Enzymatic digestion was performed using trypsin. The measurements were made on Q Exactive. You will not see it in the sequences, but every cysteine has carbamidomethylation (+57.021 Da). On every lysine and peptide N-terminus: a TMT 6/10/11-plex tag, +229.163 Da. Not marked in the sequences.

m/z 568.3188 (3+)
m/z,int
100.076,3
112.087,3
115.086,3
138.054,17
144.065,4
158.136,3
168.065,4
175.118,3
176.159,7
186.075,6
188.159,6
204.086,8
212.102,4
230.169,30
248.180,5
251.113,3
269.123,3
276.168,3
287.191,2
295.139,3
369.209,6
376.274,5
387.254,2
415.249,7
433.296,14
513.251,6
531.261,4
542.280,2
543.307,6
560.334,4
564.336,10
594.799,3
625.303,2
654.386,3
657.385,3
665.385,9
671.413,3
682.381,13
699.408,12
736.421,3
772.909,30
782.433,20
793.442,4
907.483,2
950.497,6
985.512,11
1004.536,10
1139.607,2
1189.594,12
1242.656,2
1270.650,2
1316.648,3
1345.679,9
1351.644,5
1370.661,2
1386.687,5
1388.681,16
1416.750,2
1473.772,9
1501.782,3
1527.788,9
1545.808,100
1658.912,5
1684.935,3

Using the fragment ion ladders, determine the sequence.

Precursor neutral mass is 1701.935 Da (m/z 568.3188, charge state 3+).

The y series is read from the C-terminus and starts from water plus a proton (19.018):
y1 376.274: +357.256 = K(+229.16)
y2 433.296: +57.022 = G
y3 564.336: +131.040 = M
y4 665.385: +101.049 = T
y5 736.421: +71.036 = A
y6 793.442: +57.021 = G
y7 907.483: +114.041 = N
y8 1004.536: +97.053 = P
y ion 1416.750: +412.214 = an unresolved gap
Going from the last y ion to the whole peptide (MH+): 286.19 = G with the terminal +229.16

We read the b series from the N-terminus, starting from a proton (1.007):
b1 287.191: +286.184 = G with the terminal +229.16
b ion 415.249: +128.058 = a gap, perhaps Q, or A + G
b ion 543.307: +128.058 = Q
b ion 699.408: +156.101 = R
b ion 1139.607: +440.199 = an unresolved gap
b ion 1270.650: +131.043 = M
Remaining mass between the last b ion and MH+ - H2O: 414.28 = a gap, perhaps G + K(+229.16)

Result: G[128.058]QRPNGATMGK, incomplete where a mass is shown.

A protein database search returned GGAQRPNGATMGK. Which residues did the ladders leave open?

- GA: calculated 128.059, observed 128.058
The peptide's calculated mass is 1701.935 Da.

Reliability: 99%
Peak identities: 230.169 [tag ion], 433.296 [y2], 682.381 [b5-NH3], 699.408 [b5], 1004.536 [y8], 564.336 [y3], 665.385 [y4], 415.249 [b3], 950.497 [b8-NH3], 543.307 [b4], 376.274 [y1], 793.442 [y6], 736.421 [y5], 112.087 [immonium R-NH3], 671.413 [a5], 269.123 [internal PNG], 1270.650 [b11], 1242.656 [a11], 287.191 [b1], 1139.607 [b10], 1416.750 [y12], 907.483 [y7], 387.254 [a3]